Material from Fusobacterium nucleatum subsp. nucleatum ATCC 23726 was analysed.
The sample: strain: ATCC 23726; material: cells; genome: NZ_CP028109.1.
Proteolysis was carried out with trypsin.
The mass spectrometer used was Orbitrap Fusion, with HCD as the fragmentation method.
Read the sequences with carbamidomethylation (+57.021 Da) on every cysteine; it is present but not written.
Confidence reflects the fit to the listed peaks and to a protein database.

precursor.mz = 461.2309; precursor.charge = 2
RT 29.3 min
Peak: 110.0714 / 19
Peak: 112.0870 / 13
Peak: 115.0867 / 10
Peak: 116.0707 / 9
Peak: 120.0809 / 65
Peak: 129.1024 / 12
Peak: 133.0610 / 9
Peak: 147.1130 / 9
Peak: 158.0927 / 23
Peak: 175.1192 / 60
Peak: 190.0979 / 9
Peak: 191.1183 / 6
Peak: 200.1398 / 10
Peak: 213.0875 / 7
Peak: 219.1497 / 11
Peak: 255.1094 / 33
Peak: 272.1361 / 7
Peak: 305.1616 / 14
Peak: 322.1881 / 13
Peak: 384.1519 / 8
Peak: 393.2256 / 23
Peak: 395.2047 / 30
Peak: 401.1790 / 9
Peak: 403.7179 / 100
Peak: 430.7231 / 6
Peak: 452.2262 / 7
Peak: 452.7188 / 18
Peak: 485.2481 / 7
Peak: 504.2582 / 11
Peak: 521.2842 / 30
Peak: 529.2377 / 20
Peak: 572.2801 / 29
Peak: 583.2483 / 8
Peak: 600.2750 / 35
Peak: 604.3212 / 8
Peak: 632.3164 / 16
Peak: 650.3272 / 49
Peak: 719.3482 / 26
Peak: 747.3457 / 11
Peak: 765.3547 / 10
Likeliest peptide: DREQAFR
Reliability: 0.99
Molecular formula: C38H60N14O13; Calculated monoisotopic mass: 920.4464 Da; Error: +0.9 ppm; Explained intensity: 83%; Protein: tRNA (guanine-N(1)-)-methyltransferase C-terminal domain-containing protein (HMPREF0397_2116, D5RFY1); Residues: 77-83; Neutral mass: 920.447 Da
Fragment annotation:
112.0870: Imm-R-NH3
120.0809: Imm-F
158.0927: y1-NH3+
175.1192: y1+
255.1094: b2-NH3+
272.1361: b2+
305.1616: y2-NH3+
322.1881: y2+
384.1519: b3-NH3+
393.2256: y3+
395.2047: y6-NH3++
401.1790: b3+
403.7179: y6++
452.2262: precursor-H2O++
452.7188: precursor-NH3++
485.2481: int(REQA)
504.2582: y4-NH3+
521.2842: y4+
529.2377: b4+
572.2801: a5+
583.2483: b5-NH3+
600.2750: b5+
632.3164: y5-H2O+
650.3272: y5+
719.3482: a6+
747.3457: b6+